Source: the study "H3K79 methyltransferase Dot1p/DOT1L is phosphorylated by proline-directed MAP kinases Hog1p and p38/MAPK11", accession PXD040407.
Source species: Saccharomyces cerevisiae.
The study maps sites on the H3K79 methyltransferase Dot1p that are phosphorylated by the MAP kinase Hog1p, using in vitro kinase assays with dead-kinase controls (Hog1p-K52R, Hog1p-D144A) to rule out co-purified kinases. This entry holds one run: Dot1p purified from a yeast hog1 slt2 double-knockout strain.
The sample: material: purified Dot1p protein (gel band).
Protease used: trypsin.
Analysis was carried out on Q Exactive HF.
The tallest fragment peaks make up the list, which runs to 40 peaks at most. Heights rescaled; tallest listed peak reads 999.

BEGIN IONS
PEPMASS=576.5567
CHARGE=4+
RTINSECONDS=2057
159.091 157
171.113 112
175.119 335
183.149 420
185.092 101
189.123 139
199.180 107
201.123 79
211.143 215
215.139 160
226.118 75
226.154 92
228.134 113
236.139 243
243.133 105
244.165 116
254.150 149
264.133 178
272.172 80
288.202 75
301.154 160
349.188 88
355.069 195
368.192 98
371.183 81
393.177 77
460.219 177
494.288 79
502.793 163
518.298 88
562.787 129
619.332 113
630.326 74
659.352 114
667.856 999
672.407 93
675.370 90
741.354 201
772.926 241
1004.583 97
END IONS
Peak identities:
m/z 175.119: y1 +R
m/z 494.288: y3 +YR
m/z 562.787: y9++
m/z 619.332: y10++ +L
m/z 667.856: y11++ +P
m/z 772.926: y13++ +PL
m/z 659.352: y11-NH3++
m/z 741.354: b6-H2O
m/z 371.183: b6-H2O++
m/z 460.219: int(PSFQ)
Assignment: [Acetyl]-EKPSFQPLPLTAESLEYRR - 0.30
Measured neutral mass: 2302.198 Da